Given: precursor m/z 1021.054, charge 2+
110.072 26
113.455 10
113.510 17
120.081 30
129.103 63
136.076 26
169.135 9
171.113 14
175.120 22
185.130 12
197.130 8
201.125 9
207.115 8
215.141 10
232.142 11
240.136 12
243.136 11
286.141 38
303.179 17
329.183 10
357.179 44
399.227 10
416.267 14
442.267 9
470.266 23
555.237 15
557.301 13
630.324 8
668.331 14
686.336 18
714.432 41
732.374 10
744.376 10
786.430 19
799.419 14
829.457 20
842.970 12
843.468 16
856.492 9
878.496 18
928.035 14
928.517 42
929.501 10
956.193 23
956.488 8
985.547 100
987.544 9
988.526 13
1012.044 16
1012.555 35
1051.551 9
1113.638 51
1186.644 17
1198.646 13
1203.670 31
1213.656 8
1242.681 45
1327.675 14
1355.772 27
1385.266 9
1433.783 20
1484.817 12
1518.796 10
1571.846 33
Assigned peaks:
171.113 internal VA
175.120 y1
185.130 internal AL
201.125 internal LS
215.141 internal EL-CO
232.142 y2
243.136 internal EL
286.141 b3
303.179 y3
329.183 a4
357.179 b4
399.227 internal DVAL
416.267 y4
442.267 a5
470.266 b5
557.301 b6
668.331 b7-H2O
686.336 b7
714.432 y7
786.430 y15 2+
799.419 b8
829.457 y8
842.970 y16 2+
843.468 y16 2+ isotope
878.496 y17 2+
928.035 y18 2+
928.517 y9
985.547 y10
1012.044 parent-H2O 2+
1012.555 parent-NH3 2+
1113.638 y11
1242.681 y12
1327.675 b13
1355.772 y13
1484.817 y14
1571.846 y15
Candidates, best first:
#1 ADVALSELEKGVDNALLAGR [very high]
Mods: none; Chemical formula: C87H149N25O31; Monoisotopic mass: 2040.0851 Da; Intensity explained: 65%; Bonds covered: 16 of 19; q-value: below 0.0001; Stretches of unproven order: A1-D2, N14-L16

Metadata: The study covers Nitratidesulfovibrio vulgaris str. Hildenborough and Methanococcus maripaludis S2. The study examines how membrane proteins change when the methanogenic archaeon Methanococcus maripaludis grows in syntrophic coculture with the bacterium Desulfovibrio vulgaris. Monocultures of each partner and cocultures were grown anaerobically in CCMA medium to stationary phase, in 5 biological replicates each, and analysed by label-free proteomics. Conditions of this sample: material: whole cells; medium: CCMA medium, anaerobic, 37 °C; time: stationary phase. Peptides were produced with trypsin as the protease. The mass spectrometer used was Orbitrap Exploris 480, with HCD as the fragmentation method.